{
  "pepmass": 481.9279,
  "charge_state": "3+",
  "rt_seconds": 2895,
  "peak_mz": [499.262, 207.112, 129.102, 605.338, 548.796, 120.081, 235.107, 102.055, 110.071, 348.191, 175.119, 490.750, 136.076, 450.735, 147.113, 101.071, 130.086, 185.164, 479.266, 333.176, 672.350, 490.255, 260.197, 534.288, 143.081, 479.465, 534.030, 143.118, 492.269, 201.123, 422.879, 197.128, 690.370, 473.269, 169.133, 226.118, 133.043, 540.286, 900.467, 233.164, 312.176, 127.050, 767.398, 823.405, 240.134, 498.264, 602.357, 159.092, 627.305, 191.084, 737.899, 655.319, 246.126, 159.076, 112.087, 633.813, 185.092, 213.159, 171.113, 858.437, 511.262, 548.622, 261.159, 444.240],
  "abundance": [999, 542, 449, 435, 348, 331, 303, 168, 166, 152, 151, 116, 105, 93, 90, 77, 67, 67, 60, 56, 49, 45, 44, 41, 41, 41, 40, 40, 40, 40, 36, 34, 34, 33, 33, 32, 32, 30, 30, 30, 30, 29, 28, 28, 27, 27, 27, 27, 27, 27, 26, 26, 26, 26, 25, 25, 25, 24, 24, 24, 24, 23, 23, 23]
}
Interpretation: SFLVPPQESQRR
How sure: 0.85
Chemical formula: C63H102N20O19
Calculated monoisotopic mass: 1442.7630 Da
Precursor error: -0.8 ppm
Matched intensity: 67%
Bond coverage: 5 of 11
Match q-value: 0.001
Precursor neutral mass: 1442.762 Da
Stretches of unproven order: S1-F2, P6-R11
Ion assignments:
mz,ion
175.119,y1
900.467,y7
450.735,y7 2+
499.262,y8 2+
548.796,y9 2+
605.338,y10 2+
235.107,b2
348.191,b3
490.255,y8-H2O 2+
490.750,y8-NH3 2+
540.286,y9-NH3 2+
207.112,a2
169.133,internal VP-CO
185.164,internal LV-CO
197.128,internal VP
213.159,internal LV
226.118,internal PQ
233.164,internal FL-CO
261.159,internal FL
101.071,imm. Q
102.055,imm. E
112.087,imm. R-NH3
120.081,imm. F

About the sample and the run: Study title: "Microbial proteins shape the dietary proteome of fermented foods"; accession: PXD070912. The digest was prepared with trypsin. Peptides were fragmented with HCD and the spectra were recorded on Orbitrap Exploris 480.